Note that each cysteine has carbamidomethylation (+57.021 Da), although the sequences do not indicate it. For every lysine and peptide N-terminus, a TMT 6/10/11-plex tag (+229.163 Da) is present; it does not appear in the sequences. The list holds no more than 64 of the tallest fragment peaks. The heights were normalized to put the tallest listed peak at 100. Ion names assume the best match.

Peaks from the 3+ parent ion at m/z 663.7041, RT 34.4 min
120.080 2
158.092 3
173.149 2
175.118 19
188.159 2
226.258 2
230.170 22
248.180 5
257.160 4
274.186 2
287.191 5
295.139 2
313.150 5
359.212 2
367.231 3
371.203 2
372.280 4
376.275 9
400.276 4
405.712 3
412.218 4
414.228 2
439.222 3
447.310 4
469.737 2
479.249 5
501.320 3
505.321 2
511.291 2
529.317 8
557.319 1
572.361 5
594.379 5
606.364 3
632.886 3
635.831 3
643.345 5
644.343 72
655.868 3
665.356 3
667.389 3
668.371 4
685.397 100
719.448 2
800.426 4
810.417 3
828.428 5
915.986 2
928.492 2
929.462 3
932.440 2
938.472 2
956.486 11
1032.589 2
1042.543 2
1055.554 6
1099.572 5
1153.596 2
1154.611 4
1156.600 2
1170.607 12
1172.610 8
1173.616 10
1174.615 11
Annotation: 230.170 is tag ion, 376.275 is y(1)+, 479.249 is b(6)++, 606.364 is y(3)+, 635.831 is b(9)++, 719.448 is y(4)+, 505.321 is y(2)+, 557.319 is b(3)+
Hits:
  QAQREDALELTEK (prob. 90%)
Chemical formula: C79[13C]8H147N21[15N]2O29
Precursor error: -2.0 ppm
Bonds covered: 6 of 12
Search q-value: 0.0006
Source protein: Nucleolar protein 14 (NOP14, P78316)
Position in protein: 208-220
Measured neutral mass: 1988.090 Da

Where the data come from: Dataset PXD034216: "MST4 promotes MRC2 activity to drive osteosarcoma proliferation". Organism: Homo sapiens. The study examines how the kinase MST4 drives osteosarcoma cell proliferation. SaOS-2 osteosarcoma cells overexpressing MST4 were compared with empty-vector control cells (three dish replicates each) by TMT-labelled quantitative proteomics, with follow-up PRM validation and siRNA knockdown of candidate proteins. The proteins had been digested by trypsin. Spectra from Orbitrap Fusion, fragmentation method HCD.